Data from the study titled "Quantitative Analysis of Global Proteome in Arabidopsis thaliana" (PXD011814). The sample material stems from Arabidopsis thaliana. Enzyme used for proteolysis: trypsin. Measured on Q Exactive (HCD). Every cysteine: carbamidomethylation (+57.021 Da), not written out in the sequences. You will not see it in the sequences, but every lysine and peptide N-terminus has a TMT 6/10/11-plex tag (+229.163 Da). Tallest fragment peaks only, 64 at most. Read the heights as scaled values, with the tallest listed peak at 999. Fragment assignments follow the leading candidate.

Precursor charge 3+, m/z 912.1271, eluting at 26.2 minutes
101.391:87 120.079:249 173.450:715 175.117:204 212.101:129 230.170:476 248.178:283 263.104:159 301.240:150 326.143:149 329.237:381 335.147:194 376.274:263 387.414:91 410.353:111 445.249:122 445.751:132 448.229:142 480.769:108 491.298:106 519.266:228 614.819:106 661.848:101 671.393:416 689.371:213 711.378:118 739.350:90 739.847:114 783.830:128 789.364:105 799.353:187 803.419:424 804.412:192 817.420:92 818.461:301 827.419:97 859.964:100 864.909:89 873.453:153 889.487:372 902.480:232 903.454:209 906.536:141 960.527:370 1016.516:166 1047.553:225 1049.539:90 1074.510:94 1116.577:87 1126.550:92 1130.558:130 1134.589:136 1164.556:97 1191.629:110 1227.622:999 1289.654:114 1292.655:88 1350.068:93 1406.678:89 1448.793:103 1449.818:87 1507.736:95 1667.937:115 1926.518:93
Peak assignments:
  175.117 y1
  335.147 y2
  448.229 y3
  519.266 y4
  689.371 y6
  803.419 y7
  902.480 y8
  1016.516 y9
  1130.558 y10
  1227.622 y11
  329.237 b1
  671.393 b5
  818.461 b6
  889.487 b7
  960.527 b8
  1047.553 b9
  1134.589 b10
  1292.655 b12
  1406.678 b13
  1507.736 b14
  1116.577 b10-H2O
  301.240 a1
  212.101 int(PN)
  326.143 int(PNN)
  120.079 imm(F)
  230.170 whole tag
Candidates, best first:
  VPSTGFAASSTGNTPNNVNGLALCR (99%)
Modifications: only the fixed ones | Elemental formula: C112[13C]4H189N34[15N]O39S | Intensity explained: 56% | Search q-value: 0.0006 | Neutral mass: 2733.359 Da